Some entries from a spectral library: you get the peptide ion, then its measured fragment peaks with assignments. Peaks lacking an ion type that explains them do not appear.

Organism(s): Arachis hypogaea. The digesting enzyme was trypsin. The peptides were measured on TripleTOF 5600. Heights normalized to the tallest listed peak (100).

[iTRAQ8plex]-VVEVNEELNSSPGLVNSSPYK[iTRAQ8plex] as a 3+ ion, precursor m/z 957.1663
    [1365.7623,53.71] = y10
    [1216.6672,50.68] = b8
    [1103.5740,37.30] = b7
    [999.5345,58.98] = y6
    [885.4834,20.97] = y5
    [798.4692,33.89] = y4
    [731.4547,50.98] = b4
    [711.4473,63.57] = y3
    [632.3837,63.53] = b3
    [503.3405,41.38] = b2
    [451.3098,54.79] = y1
    [404.2785,100.00] = b1
    [305.2093,41.60] = whole tag
    [268.1614,33.47] = int PGL
Reliability: 99%

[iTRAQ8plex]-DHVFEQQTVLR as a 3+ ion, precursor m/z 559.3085
    [1020.5620,33.25] = y8
    [932.4791,5.62] = b5
    [873.4665,7.37] = y7
    [855.4604,11.32] = y7-H2O
    [803.4391,5.90] = b4
    [744.4415,14.61] = y6
    [656.3629,12.36] = b3
    [557.2964,39.04] = b2
    [529.3065,11.54] = a2
    [488.3210,12.88] = y4
    [442.2680,9.47] = int QTVL
    [420.2368,100.00] = b1
    [328.6873,8.38] = b3++
    [305.2155,7.35] = whole tag
    [288.2043,11.56] = y2
    [279.1521,22.73] = b2++
    [175.1173,22.68] = y1
    [158.0928,7.34] = y1-NH3
    [110.0697,55.42] = Imm-H
Reliability: 99%